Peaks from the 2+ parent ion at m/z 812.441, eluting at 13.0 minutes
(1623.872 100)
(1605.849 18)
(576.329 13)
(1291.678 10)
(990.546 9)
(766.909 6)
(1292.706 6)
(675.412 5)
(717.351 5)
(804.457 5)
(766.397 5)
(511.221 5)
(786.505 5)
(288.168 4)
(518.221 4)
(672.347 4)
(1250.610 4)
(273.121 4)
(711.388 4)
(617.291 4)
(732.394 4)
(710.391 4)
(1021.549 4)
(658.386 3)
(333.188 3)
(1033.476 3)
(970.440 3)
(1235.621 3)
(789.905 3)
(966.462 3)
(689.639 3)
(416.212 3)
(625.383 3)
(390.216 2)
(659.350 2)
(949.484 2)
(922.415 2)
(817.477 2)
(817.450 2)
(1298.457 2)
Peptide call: (cam)-FKGPFTDVVTTNLK (40%)
Observed mass: 1622.867 Da
Marked peaks:
(1623.872 100) parent+
(1605.849 18) unknown
(576.329 13) y(5)+
(1291.678 10) y(12)+
(990.546 9) y(9)+
(766.909 6) unknown
(1292.706 6) unknown
(675.412 5) y(6)+
(717.351 5) unknown
(804.457 5) unknown
(766.397 5) unknown
(511.221 5) unknown
(786.505 5) unknown
(288.168 4) unknown
(518.221 4) unknown
(672.347 4) unknown
(1250.610 4) unknown
(273.121 4) unknown
(711.388 4) unknown
(617.291 4) unknown
(732.394 4) unknown
(710.391 4) y(13)++
(1021.549 4) unknown
(658.386 3) y(6)-NH3+
(333.188 3) b(2)+
(1033.476 3) unknown
(970.440 3) unknown
(1235.621 3) unknown
(789.905 3) unknown
(966.462 3) unknown
(689.639 3) unknown
(416.212 3) unknown
(625.383 3) unknown
(390.216 2) b(3)+
(659.350 2) unknown
(949.484 2) b(8)+
(922.415 2) unknown
(817.477 2) unknown
(817.450 2) unknown
(1298.457 2) unknown

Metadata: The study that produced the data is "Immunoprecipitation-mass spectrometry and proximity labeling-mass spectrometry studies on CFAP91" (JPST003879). organism=Mus musculus. Proteins were proteolysed with trypsin.